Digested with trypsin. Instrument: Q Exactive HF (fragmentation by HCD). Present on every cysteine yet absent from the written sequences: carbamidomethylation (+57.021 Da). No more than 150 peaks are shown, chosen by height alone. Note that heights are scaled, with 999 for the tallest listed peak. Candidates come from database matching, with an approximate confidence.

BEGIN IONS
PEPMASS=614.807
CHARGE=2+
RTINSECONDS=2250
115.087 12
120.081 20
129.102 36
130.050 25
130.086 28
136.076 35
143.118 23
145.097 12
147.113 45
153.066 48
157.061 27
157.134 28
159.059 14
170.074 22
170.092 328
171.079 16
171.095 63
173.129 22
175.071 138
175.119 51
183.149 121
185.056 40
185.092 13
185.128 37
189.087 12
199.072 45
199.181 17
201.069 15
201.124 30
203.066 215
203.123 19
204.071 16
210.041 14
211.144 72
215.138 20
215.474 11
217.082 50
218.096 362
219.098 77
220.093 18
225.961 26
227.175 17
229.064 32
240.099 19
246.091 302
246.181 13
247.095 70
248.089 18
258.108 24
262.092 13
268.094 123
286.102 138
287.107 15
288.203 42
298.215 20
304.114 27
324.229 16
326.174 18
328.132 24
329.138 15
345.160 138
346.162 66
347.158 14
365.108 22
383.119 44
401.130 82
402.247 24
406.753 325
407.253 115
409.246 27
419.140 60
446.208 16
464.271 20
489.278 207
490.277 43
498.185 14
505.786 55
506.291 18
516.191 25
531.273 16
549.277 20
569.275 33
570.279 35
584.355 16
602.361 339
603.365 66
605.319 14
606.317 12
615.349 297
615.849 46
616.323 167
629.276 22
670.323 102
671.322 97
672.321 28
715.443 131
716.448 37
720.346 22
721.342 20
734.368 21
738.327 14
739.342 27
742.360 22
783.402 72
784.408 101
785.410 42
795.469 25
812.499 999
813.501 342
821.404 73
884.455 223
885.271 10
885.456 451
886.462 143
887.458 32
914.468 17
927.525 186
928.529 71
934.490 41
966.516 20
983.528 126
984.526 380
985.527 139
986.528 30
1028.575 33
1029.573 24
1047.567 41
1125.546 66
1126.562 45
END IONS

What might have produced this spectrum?
1. NMVTLTCYVK (confidence 99%)

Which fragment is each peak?
| m/z | ion |
|---|---|
| 218.096 | a2 |
| 246.091 | b2 |
| 884.455 | y7 |
| 345.160 | b3 |
| 983.528 | y8 |
| 670.323 | y5 |
| 219.098 | a2 iso1 |
| 783.402 | y6 |
| 247.095 | b2 iso1 |
| 346.162 | b3 iso1 |
| 147.113 | y1 |
| 129.102 | y1-H2O |
| 136.076 | immonium Y |
| 569.275 | y4 |
| 229.064 | b2-NH3 |
| 130.086 | y1-NH3 |
| 409.246 | y3 |
| 328.132 | b3-NH3 |
| 549.277 | y9-NH3 2+ |
| 446.208 | b4 |
| 246.181 | y2 |

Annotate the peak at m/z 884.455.
You are looking at y7 at m/z 884.455, which corresponds to the last 7 residues (TLTCYVK), charge 1+.

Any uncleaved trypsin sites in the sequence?
No, none.